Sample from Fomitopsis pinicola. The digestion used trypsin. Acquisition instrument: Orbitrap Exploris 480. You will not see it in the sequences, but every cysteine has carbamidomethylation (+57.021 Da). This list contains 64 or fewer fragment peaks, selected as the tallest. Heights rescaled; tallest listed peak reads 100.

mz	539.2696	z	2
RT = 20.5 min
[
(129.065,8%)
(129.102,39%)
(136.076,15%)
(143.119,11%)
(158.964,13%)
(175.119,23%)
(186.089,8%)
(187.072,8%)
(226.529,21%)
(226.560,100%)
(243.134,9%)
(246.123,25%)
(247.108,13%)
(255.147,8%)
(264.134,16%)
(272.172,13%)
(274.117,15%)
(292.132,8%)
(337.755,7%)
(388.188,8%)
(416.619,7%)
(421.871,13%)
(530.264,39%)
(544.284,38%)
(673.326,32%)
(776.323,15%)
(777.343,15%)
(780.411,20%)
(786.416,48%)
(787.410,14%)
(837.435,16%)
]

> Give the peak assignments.
y1 +R (175.119), y2 +P (272.172), y5 +NSA (544.284), y6 +E (673.326), y7 +L (786.416), b2 +QY (292.132), y2-NH3 (255.147), b2-H2O (274.117), b3-NH3 (388.188), a2 (264.134), precursor-H2O²⁺ (530.264), int(LE) (243.134), immonium Y (136.076)

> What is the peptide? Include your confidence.
QYLENSAPR
Confidence: 99%

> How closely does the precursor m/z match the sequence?
A theoretical m/z of 539.2698 puts the error at -0.4 ppm.

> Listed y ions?
y1, y2, y5, y6 and y7.